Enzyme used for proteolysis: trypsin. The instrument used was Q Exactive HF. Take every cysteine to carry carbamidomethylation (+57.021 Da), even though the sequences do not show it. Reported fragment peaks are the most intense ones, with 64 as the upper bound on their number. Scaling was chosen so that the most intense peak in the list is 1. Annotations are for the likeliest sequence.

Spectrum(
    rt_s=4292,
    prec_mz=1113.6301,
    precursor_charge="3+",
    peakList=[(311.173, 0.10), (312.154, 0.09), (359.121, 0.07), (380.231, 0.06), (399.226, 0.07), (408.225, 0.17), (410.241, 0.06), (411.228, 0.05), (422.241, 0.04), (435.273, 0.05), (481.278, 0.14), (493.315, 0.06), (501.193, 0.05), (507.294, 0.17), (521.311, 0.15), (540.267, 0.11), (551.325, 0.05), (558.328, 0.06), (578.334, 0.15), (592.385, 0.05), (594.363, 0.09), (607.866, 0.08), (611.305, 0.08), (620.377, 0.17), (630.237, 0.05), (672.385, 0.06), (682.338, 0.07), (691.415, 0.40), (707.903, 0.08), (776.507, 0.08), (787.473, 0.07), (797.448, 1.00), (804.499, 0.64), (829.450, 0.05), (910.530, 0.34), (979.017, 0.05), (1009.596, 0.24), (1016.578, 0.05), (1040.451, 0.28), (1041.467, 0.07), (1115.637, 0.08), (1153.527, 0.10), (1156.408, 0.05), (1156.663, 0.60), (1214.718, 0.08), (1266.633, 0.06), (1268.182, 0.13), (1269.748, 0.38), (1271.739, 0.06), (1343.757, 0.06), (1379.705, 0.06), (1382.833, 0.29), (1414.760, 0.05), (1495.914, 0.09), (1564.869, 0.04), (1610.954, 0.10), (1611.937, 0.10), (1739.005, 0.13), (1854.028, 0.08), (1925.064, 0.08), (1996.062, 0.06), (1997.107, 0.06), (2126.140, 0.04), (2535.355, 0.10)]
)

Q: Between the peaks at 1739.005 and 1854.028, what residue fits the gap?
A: Gap 115.023: aspartate (D), residue mass 115.027.

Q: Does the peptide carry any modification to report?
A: No, none.

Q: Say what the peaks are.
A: y3 +FIR 435.273; y6 +PHQ 797.448; y6++ 399.226; y7 +I 910.530; y8 +V 1009.596; y9 +F 1156.663; y10 +I 1269.748; y11 +L 1382.833; y12 +I 1495.914; y13 +D 1610.954; y15 +GA 1739.005; y16 +D 1854.028; y17 +A 1925.064; y23 2535.355; y23++ 1268.182; y29++ 1564.869; b4 422.241; b5 +V 521.311; b6 +V 620.377; b7 +A 691.415; b8 +I 804.499; b10 +PD 1016.578; b11 +V 1115.637; b12 +V 1214.718; b13 +E 1343.757; b8-NH3 787.473; a5 493.315; a6 592.385; a8 776.507; internal-PNV 311.173; internal-PDV 312.154; internal-DGAD 359.121; internal-PPNV 408.225; internal-PNVV 410.241; internal-PNVVA 481.278; internal-PPNVV 507.294; internal-PDVVE 540.267; internal-PPNVVA 578.334; internal-PNVVAI 594.363; internal-PDVVEA 611.305

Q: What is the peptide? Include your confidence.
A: LPPNVVAIPDVVEAADGADILIFVIPHQFIR
Conf.: strong
Alternative assignments: none in contention

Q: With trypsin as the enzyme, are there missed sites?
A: No site was missed.

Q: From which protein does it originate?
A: Glycerol-3-phosphate dehydrogenase [NAD(+)] (Gpdh, O96558, Locusta migratoria), residues 70 to 100.

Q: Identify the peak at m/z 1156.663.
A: m/z 1156.663, ion y9, the last 9 residues (FVIPHQFIR), charge 1+.